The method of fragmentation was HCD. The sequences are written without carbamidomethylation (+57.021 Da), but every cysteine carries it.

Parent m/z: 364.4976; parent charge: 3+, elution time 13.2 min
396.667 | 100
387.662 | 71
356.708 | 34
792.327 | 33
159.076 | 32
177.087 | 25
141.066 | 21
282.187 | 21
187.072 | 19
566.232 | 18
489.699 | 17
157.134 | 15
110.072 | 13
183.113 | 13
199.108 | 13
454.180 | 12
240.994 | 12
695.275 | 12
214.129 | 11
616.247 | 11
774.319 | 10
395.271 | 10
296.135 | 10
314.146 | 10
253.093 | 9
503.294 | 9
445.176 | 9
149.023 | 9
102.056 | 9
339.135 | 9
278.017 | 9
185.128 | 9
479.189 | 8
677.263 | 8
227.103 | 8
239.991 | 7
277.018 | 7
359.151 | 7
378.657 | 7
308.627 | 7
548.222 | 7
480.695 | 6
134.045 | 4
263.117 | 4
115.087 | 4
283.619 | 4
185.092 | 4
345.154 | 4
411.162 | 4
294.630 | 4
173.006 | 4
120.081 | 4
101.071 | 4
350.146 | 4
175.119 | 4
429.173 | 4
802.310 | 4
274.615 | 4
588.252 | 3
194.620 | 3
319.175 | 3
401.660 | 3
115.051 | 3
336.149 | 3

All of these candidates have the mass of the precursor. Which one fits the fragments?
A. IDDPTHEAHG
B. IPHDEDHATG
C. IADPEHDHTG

IADPEHDHTG, candidate C. In terms of matched b and y ions, the counts are 1 for A, 2 for B and 11 for C.

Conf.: very high
Explained peaks:
102.06,E immonium
110.07,H immonium
157.13,a(2)
159.08,y(2)-H2O
177.09,y(2)
185.13,b(2)
187.07,int AD
199.11,int PE-CO
227.10,int PE
253.09,int HD
274.62,y(5)-H2O++
283.62,y(5)++
296.14,y(3)-H2O
314.15,y(3)
339.14,y(6)-H2O++
387.66,y(7)-H2O++
396.67,y(7)++
411.16,y(4)-H2O
429.17,y(4)
445.18,y(8)-H2O++
454.18,y(8)++
479.19,int DPEH
480.70,y(9)-H2O++
489.70,y(9)++
548.22,y(5)-H2O
566.23,y(5)
616.25,int PEHDH
677.26,y(6)-H2O
695.28,y(6)
774.32,y(7)-H2O
792.33,y(7)